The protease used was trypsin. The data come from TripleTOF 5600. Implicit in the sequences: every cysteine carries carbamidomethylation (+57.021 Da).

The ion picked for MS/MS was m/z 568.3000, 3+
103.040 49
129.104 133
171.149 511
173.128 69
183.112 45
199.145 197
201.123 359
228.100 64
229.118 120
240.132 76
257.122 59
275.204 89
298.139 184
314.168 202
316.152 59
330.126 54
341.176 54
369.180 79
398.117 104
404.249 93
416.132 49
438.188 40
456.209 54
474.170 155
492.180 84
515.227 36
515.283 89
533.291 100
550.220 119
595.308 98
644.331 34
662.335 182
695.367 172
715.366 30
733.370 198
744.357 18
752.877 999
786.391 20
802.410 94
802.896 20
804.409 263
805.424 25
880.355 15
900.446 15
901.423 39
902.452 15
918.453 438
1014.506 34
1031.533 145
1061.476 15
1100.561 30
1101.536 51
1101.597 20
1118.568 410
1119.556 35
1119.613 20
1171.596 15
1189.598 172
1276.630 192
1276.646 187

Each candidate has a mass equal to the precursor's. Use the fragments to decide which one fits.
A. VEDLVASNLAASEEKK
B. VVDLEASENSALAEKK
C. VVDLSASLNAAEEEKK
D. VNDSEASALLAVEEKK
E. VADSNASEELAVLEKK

Answer: C, VVDLSASLNAAEEEKK. Matches among the b and y ions: 5 for A, 8 for B, 17 for C, 4 for D and 3 for E.

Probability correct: 0.99
Annotation:
275.204	y2 +KK
404.249	y3 +E
533.291	y4 +E
662.335	y5 +E
733.370	y6 +A
804.409	y7 +A
918.453	y8 +N
1031.533	y9 +L
1118.568	y10 +S
1189.598	y11 +A
595.308	y11^2
1276.630	y12 +S
695.367	y13^2 +L
752.877	y14^2 +D
802.410	y15^2 +V
199.145	b2 +VV
314.168	b3 +D
515.283	y4-18
644.331	y5-18
715.366	y6-18
786.391	y7-18
900.446	y8-18
901.423	y8-17
1014.506	y9-17
1100.561	y10-18
1101.536	y10-17
1171.596	y11-18
744.357	y14-17^2
171.149	a2
173.128	LS-28 internal
183.112	LS-18 internal
201.123	LS internal
229.118	DL internal
257.122	NAA internal
330.126	AEE internal